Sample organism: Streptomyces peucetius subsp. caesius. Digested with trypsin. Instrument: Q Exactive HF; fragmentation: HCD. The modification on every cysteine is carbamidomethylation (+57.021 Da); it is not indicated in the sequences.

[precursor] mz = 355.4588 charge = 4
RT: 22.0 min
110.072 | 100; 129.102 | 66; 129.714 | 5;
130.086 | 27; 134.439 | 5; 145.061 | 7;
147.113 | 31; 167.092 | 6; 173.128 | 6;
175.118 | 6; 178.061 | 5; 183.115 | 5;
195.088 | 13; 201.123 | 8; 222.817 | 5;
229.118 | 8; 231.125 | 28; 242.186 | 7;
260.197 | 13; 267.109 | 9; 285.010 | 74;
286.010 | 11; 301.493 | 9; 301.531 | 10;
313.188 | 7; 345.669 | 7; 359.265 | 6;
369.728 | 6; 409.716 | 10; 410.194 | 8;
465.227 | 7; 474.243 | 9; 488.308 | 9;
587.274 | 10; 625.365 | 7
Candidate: LKHSGASLHEVIK
ID confidence: confident, 99%
Molecular formula: C63H107N19O18
Theoretical neutral mass: 1417.8041 Da
Matched intensity: 51%
Cleavages seen: 7 of 12
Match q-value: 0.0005
Protein: Integration host factor (OGH68_06040, A0ABY6I266)
Location: 32-44
Observed mass: 1417.806 Da
Annotation: 110.07 = Imm-H, 129.10 = y1-H2O, 130.09 = y1-NH3, 147.11 = y1, 242.19 = b2, 260.20 = y2, 313.19 = y5^2, 359.27 = y3, 369.73 = y6^2, 488.31 = y4, 625.37 = y5